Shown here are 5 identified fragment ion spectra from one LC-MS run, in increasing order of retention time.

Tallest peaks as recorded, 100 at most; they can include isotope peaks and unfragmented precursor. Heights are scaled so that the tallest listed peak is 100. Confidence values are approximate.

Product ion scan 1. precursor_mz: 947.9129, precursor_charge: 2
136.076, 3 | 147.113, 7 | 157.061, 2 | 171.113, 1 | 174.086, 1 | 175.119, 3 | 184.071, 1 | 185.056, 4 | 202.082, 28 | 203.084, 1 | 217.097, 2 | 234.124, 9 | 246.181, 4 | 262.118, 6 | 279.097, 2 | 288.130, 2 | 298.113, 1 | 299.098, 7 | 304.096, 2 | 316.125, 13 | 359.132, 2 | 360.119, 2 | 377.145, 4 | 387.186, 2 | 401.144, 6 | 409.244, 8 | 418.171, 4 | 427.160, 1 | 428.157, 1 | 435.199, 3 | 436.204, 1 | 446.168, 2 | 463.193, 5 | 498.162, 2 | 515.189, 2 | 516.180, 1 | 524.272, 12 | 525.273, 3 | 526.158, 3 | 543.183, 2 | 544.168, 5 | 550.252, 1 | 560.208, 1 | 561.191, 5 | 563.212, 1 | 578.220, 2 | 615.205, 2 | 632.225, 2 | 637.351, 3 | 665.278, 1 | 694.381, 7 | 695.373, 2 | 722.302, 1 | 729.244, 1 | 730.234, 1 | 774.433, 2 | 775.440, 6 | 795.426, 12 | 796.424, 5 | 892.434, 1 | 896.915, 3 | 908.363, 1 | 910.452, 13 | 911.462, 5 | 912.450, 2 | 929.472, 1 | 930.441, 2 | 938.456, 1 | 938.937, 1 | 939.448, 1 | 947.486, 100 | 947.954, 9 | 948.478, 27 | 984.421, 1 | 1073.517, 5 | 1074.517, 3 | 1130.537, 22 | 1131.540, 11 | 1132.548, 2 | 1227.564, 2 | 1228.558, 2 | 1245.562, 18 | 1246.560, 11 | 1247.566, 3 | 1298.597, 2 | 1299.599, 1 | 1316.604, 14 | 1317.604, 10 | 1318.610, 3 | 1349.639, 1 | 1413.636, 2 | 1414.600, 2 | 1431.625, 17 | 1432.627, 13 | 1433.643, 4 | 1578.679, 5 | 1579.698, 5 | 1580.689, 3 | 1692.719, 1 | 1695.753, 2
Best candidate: SNNFDADGYDTGIDYVK isolated at M+1
Match probability: 99%
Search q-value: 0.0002
Order taken from the database: S1-N2
Fragment assignments: 202.082 b_2, 1130.537 y_10, 1245.562 y_11, 1431.625 y_13, 1316.604 y_12, 910.452 y_8, 1432.627 y_13 M+1, 316.125 b_3, 795.426 y_7, 524.272 y_4, 1131.540 y_10 M+1, 1246.560 y_11 M+1, 1317.604 y_12 M+1, 234.124 internal-NF-CO, 409.244 y_3, 299.098 b_3-NH3, 694.381 y_6, 147.113 y_1, 262.118 internal-NF, 1073.517 y_9, 463.193 b_4, 911.462 y_8 M+1, 796.424 y_7 M+1, 561.191 b_5-NH3, 377.145 internal-NFD, 246.181 y_2, 185.056 b_2-NH3, 435.199 a_4, 136.076 imm Y, 525.273 y_4 M+1, 1318.610 y_12 M+2, 1074.517 y_9 M+1, 637.351 y_5, 1247.566 y_11 M+2, 1132.548 y_10 M+2, 1414.600 y_13-NH3, 446.168 b_4-NH3, 632.225 b_6-NH3, 288.130 a_3, 578.220 b_5, 1227.564 y_11-H2O, 1228.558 y_11-H2O M+1, 1298.597 y_12-H2O, 279.097 internal-YD, 387.186 internal-DTGI, 203.084 b_2 M+1, 298.113 b_3-H2O, 171.113 internal-GI, 560.208 b_5-H2O, 184.071 b_2-H2O, 436.204 a_4 M+1, 892.434 y_8-H2O, 174.086 a_2, 1299.599 y_12-H2O M+1

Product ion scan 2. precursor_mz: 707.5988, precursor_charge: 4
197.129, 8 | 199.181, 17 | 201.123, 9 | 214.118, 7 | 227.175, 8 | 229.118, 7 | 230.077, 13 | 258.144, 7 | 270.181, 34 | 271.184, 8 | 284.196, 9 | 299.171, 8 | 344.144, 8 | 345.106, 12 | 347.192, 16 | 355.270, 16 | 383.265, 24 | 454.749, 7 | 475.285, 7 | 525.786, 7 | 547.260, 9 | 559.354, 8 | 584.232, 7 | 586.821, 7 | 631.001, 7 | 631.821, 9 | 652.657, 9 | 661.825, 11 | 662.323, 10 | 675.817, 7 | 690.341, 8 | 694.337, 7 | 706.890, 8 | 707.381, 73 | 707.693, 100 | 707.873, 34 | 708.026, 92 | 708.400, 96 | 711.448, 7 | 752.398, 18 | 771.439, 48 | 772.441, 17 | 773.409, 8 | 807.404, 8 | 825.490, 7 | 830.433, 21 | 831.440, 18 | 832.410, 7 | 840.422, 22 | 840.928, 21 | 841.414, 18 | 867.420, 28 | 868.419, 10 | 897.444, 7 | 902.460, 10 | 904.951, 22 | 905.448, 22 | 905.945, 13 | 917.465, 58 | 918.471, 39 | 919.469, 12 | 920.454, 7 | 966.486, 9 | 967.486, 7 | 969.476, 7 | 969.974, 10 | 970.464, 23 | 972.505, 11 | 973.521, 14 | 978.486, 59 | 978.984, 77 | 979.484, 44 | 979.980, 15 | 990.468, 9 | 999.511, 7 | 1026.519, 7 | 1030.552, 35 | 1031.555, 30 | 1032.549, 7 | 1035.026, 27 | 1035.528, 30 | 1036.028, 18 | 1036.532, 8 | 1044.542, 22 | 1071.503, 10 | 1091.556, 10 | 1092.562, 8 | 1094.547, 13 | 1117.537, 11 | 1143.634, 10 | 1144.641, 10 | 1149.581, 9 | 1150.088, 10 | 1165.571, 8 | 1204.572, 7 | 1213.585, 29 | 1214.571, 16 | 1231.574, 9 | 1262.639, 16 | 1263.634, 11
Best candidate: GVGSNDDLIFENRFPAGAVDNYKAEK isolated at M+1
Match probability: 99%
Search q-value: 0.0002
Order taken from the database: G1-G3, S4-D7, N12-F14, G17-A18, N21-Y22, A24-K26
Fragment assignments: 978.984 y_17++ M+1, 978.486 y_17++, 979.484 y_17++ M+2, 1035.528 y_18++ M+1, 867.420 y_7, 1035.026 y_18++, 904.951 y_16++, 840.422 y_15++, 905.448 y_16++ M+1, 840.928 y_15++ M+1, 752.398 y_6, 1036.028 y_18++ M+2, 1262.639 y_12, 347.192 y_3, 979.980 y_17++ M+3, 905.945 y_16++ M+2, 1094.547 y_10, 345.106 internal-NDD, 1263.634 y_12 M+1, 868.419 y_7 M+1, 1091.556 y_19++, 969.974 y_17-NH3++, 547.260 internal-FENR, 631.821 y_12++, 1231.574 b_23-H2O++, 652.657 y_17+++, 966.486 y_8, 690.341 y_18+++, 1165.571 y_11, 1036.532 y_18++ M+3, 299.171 internal-AGAV, 344.144 internal-DDL, 1026.519 y_18-NH3++, 214.118 b_3, 967.486 y_8 M+1, 258.144 y_2-H2O, 969.476 y_17-H2O++, 475.285 y_4

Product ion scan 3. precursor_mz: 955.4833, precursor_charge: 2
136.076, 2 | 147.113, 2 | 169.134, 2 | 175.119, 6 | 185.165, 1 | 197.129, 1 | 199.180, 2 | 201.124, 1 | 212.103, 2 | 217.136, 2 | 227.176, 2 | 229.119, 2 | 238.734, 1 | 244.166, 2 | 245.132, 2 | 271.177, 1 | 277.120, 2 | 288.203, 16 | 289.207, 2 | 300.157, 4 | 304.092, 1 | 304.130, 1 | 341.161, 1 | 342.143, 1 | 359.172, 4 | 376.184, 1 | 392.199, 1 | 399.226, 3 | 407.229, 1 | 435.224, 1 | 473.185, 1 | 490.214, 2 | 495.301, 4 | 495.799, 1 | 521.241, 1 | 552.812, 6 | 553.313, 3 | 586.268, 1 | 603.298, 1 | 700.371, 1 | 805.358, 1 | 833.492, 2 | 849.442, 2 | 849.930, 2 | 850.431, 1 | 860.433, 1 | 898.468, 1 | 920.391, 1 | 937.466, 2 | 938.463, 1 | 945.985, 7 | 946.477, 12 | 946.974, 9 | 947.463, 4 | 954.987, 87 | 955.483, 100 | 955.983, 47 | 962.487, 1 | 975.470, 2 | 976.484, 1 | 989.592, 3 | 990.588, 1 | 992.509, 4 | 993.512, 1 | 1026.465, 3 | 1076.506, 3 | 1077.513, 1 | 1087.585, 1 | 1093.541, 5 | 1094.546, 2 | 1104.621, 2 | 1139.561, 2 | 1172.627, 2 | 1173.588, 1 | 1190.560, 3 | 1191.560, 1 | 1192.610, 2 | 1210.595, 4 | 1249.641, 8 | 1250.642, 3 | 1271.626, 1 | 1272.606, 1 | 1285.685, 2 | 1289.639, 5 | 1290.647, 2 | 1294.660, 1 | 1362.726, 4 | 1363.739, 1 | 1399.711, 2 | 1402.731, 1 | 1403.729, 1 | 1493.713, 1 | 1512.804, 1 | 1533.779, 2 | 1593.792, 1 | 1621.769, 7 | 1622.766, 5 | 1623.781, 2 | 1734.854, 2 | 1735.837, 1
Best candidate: NPFMLSDDRFGLVEIR isolated at M+1
Match probability: 99%
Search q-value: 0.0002
Order taken from the database: N1-P2, S6-D7, F10-E14
Fragment assignments: 955.483 p++ M+1, 954.987 p++, 955.983 p++ M+2, 288.203 y_2, 946.477 p-NH3++, 946.974 p-NH3++ M+1, 1621.769 b_14, 945.985 p-H2O++, 175.119 y_1, 552.812 y_9++, 1622.766 b_14 M+1, 1289.639 y_11-NH3, 495.301 y_8++, 359.172 b_3, 989.592 y_8, 399.226 internal-GLVE, 553.313 y_9++ M+1, 1290.647 y_11-NH3 M+1, 833.492 y_7, 289.207 y_2 M+1, 212.103 b_2, 245.132 internal-ML, 1104.621 y_9, 1623.781 b_14 M+2, 217.136 internal-ML-CO, 229.119 internal-VE, 1533.779 y_13-NH3, 490.214 b_4, 849.442 y_14++, 1734.854 b_15, 201.124 internal-LS, 1402.731 y_12-NH3, 990.588 y_8 M+1, 920.391 b_8, 271.177 y_2-NH3, 341.161 b_3-H2O, 495.799 y_8++ M+1, 1403.729 y_12-NH3 M+1, 342.143 b_3-NH3, 805.358 b_7, 603.298 b_5, 392.199 internal-FML, 473.185 b_4-NH3, 586.268 b_5-NH3, 1087.585 y_9-NH3

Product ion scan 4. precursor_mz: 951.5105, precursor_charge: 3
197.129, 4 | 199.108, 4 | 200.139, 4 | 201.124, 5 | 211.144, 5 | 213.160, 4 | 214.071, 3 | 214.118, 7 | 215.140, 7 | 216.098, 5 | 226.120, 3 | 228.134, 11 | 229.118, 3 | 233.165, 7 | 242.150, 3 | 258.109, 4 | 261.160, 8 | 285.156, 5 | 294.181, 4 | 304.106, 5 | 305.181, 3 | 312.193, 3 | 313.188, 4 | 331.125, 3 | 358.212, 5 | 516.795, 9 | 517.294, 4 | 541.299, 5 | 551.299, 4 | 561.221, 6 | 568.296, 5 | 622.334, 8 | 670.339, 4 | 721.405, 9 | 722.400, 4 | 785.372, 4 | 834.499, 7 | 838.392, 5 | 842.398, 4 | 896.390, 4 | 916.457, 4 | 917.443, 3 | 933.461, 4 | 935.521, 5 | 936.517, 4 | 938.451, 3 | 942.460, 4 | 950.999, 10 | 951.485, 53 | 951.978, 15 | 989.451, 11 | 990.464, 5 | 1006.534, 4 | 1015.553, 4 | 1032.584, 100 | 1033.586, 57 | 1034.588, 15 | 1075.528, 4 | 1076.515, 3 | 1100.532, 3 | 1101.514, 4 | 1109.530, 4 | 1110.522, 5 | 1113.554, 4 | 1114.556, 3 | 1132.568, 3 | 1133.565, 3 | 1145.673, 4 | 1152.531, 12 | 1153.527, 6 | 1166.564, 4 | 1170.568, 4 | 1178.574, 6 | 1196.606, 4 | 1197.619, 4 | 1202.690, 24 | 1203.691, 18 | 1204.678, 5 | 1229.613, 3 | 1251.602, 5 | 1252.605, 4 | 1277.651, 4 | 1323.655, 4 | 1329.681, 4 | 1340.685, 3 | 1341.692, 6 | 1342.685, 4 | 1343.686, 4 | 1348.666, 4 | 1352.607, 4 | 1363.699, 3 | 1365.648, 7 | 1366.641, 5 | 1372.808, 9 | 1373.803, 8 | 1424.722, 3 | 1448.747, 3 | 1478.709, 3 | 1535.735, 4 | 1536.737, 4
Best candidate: IAQEVEDGFYVNLGIGIPTLVANYVR isolated at M+2
Match probability: 99%
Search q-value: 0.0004
Order taken from the database: I1-Q3, E4-V5, N23-R26
Fragment assignments: 1032.584 y_9, 1033.586 y_9 M+1, 1202.690 y_11, 1203.691 y_11 M+1, 1034.588 y_9 M+2, 1152.531 b_10, 989.451 b_9, 228.134 internal-NL, 721.405 y_6, 1372.808 y_13, 516.795 y_9++, 622.334 y_5, 1373.803 y_13 M+1, 834.499 y_7, 214.118 internal-VN, 1365.648 b_12, 215.140 internal-TL, 1153.527 b_10 M+1, 211.144 internal-IP, 1251.602 b_11, 201.124 internal-EV-CO, 285.156 internal-NLG, 1366.641 b_12 M+1, 935.521 y_8, 541.299 b_5, 1535.735 b_14, 1536.737 b_14 M+1, 1252.605 b_11 M+1, 213.160 internal-LV, 670.339 b_6, 294.181 internal-IPT-H2O, 1015.553 y_9-NH3, 258.109 internal-QE, 313.188 b_3, 551.299 y_4, 785.372 b_7, 842.398 b_8, 200.139 internal-NL-CO, 199.108 internal-PT, 197.129 internal-TL-H2O, 517.294 y_9++ M+1, 936.517 y_8 M+1, 1145.673 y_10, 229.118 internal-EV, 312.193 internal-IPT, 1478.709 b_13

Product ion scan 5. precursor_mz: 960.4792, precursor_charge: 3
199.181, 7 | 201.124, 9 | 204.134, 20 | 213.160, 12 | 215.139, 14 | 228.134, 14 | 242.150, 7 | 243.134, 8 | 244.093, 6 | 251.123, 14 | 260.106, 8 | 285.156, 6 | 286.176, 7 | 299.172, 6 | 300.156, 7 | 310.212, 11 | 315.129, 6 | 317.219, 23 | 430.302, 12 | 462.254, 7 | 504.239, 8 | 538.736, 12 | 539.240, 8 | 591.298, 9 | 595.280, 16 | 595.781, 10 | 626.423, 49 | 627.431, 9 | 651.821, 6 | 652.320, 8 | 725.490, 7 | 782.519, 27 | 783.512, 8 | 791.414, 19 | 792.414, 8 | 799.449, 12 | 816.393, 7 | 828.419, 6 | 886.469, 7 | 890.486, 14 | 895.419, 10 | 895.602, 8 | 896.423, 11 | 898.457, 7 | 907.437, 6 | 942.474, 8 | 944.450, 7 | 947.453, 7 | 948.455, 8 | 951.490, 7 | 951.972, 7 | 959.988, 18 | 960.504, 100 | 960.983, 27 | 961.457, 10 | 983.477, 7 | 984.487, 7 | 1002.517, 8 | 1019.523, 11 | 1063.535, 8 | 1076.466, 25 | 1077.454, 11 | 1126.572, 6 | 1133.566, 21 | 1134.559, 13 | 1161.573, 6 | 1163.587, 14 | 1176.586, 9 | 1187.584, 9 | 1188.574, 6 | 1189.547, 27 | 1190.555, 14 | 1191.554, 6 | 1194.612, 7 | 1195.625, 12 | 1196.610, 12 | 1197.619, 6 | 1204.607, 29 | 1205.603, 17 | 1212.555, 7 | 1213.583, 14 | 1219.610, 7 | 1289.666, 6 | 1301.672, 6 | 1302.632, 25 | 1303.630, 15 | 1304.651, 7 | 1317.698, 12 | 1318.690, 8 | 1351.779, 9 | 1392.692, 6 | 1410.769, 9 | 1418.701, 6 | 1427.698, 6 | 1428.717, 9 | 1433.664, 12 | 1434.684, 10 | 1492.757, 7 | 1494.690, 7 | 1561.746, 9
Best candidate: NRIDESTMELLMQLANEVSLEDSIK isolated at M+1
Match probability: 99%
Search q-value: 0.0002
Order taken from the database: N1-R2, I3-T7, M8-E9, S19-L20, D22-K25
Fragment assignments: 1204.607 y_11, 1189.547 b_10, 1302.632 b_11, 1076.466 b_9, 1133.566 y_10, 791.414 y_7, 1205.603 y_11 M+1, 595.280 b_10++, 1303.630 b_11 M+1, 1190.555 b_10 M+1, 890.486 y_8, 1317.698 y_12, 1433.664 b_12, 538.736 b_9++, 1019.523 y_9, 595.781 b_10++ M+1, 1428.717 y_13-NH3, 591.298 y_5, 1561.746 b_13, 1187.584 y_11-NH3, 652.320 b_11++ M+1, 539.240 b_9++ M+1, 792.414 y_7 M+1, 1304.651 y_23++, 816.393 b_7, 462.254 y_4, 1191.554 b_10 M+2, 651.821 b_11++, 299.172 internal-LAN, 315.129 internal-ANE

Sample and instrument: The sample was obtained from Maribacter sp. MAR_2009_72. Sample details: strain: MAR_2009_72 (DSM 29384); material: cells; medium: HaHa_100V with 0.3 g/L casamino acids; treatment: galactose; dose: 2 g/L; time: harvest at OD600 0.25. Enzyme used for proteolysis: trypsin. The peptide ions were fragmented by HCD; the mass spectrometer was Q Exactive HF.